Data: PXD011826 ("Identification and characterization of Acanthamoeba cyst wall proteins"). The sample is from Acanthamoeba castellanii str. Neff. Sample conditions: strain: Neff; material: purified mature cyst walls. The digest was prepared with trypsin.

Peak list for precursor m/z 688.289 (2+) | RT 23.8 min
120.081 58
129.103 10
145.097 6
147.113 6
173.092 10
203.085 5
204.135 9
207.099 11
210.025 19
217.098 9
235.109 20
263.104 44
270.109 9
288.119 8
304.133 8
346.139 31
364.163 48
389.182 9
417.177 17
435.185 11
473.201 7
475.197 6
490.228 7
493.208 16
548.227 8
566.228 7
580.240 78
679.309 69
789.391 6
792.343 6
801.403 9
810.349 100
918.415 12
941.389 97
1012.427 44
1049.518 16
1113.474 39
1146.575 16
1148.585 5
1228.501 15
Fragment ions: y7 810.349, y8 941.389, y5 580.240, y6 679.309, F immonium 120.081, y3 364.163, b2 263.104, y10 1113.474, b3-H2O 346.139, a2 235.109, b4-H2O 417.177, y4 493.208, y11 1228.501, b4 435.185, internal TA 173.092, y1-H2O 129.103, internal DTA-H2O 270.109, y2 204.135, internal DTA 288.119, internal TAM 304.133, b5 566.228, y4-H2O 475.197, y1 147.113, internal TA-CO 145.097, y7-H2O 792.343, internal AM 203.085
Proposed peptide: FDTAMMVSEC[+57.0215]GK
How sure: firm, 99%
Bond coverage: 10 of 11 | Observed mass: 1374.563 Da